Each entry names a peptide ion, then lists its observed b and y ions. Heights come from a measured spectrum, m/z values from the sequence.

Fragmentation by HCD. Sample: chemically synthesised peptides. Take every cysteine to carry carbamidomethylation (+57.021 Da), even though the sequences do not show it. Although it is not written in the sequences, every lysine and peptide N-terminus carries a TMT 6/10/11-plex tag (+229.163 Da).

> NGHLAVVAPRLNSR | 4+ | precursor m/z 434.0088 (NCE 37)
175.1190 240 y1
262.1510 50 y2
269.6504 480 b3^2
326.1924 180 b4^2
344.2131 130 b1
361.7110 170 b5^2
371.7196 90 y6^2
376.1939 30 y3
401.2346 589 b2
407.2381 140 y7^2
411.2452 60 b6^2
456.7723 340 y8^2
489.2780 60 y4
506.3065 430 y9^2
520.3054 20 b13^3
538.2935 609 b3
541.8251 999 y10^2
598.3671 300 y11^2
651.3776 20 b4
722.4147 20 b5
742.4318 20 y6
813.4689 10 y7

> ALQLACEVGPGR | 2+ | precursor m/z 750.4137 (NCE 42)
175.1190 350 y1
232.1404 30 y2
301.2073 999 b1
329.1932 180 y3
386.2146 300 y4
414.2914 430 b2
485.2831 320 y5
542.3500 519 b3
614.3256 40 y6
655.4340 200 b4
726.4711 150 b5
774.3563 40 y7
845.3934 70 y8
886.5018 60 b6
958.4775 60 y9
1015.5444 70 b7
1086.5360 40 y10
1199.6201 40 y11

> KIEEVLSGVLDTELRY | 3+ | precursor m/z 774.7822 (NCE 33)
182.0812 60 y1
294.2177 110 b1^2
415.2810 519 b3^2
451.2664 380 y3
479.8023 779 b4^2
529.3365 929 b5^2
585.8785 999 b6^2
629.3946 500 b7^2
657.9053 579 b8^2
681.3566 569 y5
707.4395 460 b9^2
763.9816 170 b10^2
796.3835 270 y6
821.4950 500 b11^2
909.4677 290 y7
936.5402 110 b13^2
1008.5360 100 y8
1057.6658 120 b5
1065.5575 300 y9
1152.5895 500 y10
1265.6736 170 y11

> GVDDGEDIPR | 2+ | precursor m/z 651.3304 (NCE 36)
175.1190 180 y1
272.1717 250 y2
287.1917 60 b1
385.2558 829 y3
386.2601 110 b2
500.2827 120 y4
501.2870 270 b3
616.3140 370 b4
629.3253 10 y5
673.3354 60 b5
686.3468 390 y6
801.3737 210 y7
802.3781 120 b6
916.4007 100 y8
917.4050 999 b7
1015.4691 30 y9
1030.4890 150 b8
1127.5417 40 b9

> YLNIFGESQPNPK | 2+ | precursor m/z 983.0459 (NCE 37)
376.2757 110 y1
393.2336 400 b1
473.3285 999 y2
506.3176 240 b2
587.3714 50 y3
620.3605 589 b3
684.4242 559 y4
733.4446 300 b4
812.4828 20 y5
880.5130 160 b5
899.5148 70 y6
937.5345 80 b6
1028.5574 20 y7
1066.5770 140 b7
1085.5789 70 y8
1153.6091 90 b8
1232.6472 70 y9
1281.6677 100 b9
1345.7313 20 y10
1459.7743 20 y11
1492.7633 40 b11

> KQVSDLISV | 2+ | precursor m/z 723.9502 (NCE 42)
205.1183 30 y2
451.2972 20 b4^2
508.8107 999 b5^2
565.3527 100 b6^2
587.4281 20 b1
621.8947 10 b7^2
715.4867 10 b2
1016.6141 60 b5
1129.6981 10 b6

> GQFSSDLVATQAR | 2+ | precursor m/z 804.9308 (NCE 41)
175.1190 380 y1
246.1561 80 y2
287.1917 230 b1
374.2146 60 y3
415.2502 300 b2
475.2623 60 y4
546.2994 100 y5
562.3187 170 b3
645.3679 60 y6
649.3507 100 b4
736.3827 50 b5
758.4519 420 y7
851.4097 999 b6
873.4789 50 y8
960.5109 60 y9
964.4937 350 b7
1047.5430 90 y10
1063.5621 110 b8
1134.5992 40 b9
1194.6113 50 y11
1322.6699 10 y12

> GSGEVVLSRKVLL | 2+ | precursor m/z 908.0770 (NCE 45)
287.1917 270 b1
374.2237 180 b2
431.2452 160 b3
560.2878 999 b4
659.3562 699 b5
701.5123 130 y4
736.4535 50 b10^2
758.4246 539 b6
857.6134 50 y5
871.5087 240 b7
944.6454 110 y6
958.5406 100 b8
1114.6418 80 b9
1156.7979 40 y8
1255.8663 50 y9

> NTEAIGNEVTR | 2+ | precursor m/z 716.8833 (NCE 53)
175.1190 929 y1
276.1666 180 y2
344.2131 569 b1
375.2350 180 y3
445.2608 330 b2
504.2776 40 y4
574.3034 999 b3
645.3405 759 b4
675.3420 50 y6
758.4246 120 b5
815.4460 130 b6
859.4632 40 y8
929.4890 50 b7
988.5058 10 y9

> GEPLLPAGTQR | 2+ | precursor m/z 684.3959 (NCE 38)
175.1190 310 y1
287.1917 230 b1
303.1775 50 y2
315.1719 10 y6^2
404.2252 20 y3
416.2343 999 b2
461.2467 60 y4
513.2870 120 b3
532.2838 20 y5
626.3711 599 b4
629.3365 470 y6
739.4551 749 b5
742.4206 110 y7
855.5047 50 y8
907.5450 70 b7
952.5574 749 y9
964.5665 40 b8
1065.6141 30 b9
1081.6000 50 y10

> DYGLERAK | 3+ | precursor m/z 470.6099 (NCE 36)
302.2106 270 y3^2
345.1971 430 b1
366.7319 30 y4^2
376.2757 709 y1
423.2740 50 y5^2
447.3128 659 y2
451.7847 100 y6^2
482.2585 190 b6^2
508.2605 140 b2
517.7770 50 b7^2
533.3163 999 y7^2
565.2819 729 b3
678.3660 410 b4
807.4086 230 b5

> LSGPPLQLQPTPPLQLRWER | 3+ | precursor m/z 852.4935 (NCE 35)
175.1190 569 y1
343.2543 460 b1
430.2863 220 b2
487.3078 879 b3
490.2408 110 y3
584.3605 280 b4
597.8408 490 y9^2
648.3646 100 y10^2
696.8909 390 y11^2
794.4974 739 b6
817.4623 110 y13^2
922.5559 999 b7
986.5600 70 y16^2
1033.6199 80 b17^2
1035.0864 100 y17^2
1035.6400 549 b8
1063.5970 260 y18^2
1097.6215 120 y8
1107.1132 519 y19^2
1163.6986 549 b9
1191.1808 300 b19^2
1194.6742 320 y9
1392.7747 539 y11

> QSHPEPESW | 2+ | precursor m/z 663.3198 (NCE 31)
205.0972 80 y1
292.1292 210 y2
340.1899 10 b4^2
358.2288 60 b1
404.7112 360 b5^2
421.1718 10 y3
445.2608 160 b2
453.2375 70 b6^2
517.7589 220 b7^2
518.2245 559 y4
561.2749 110 b8^2
582.3197 879 b3
679.3725 40 b4
744.3199 120 y6
808.4151 999 b5
1034.5105 40 b7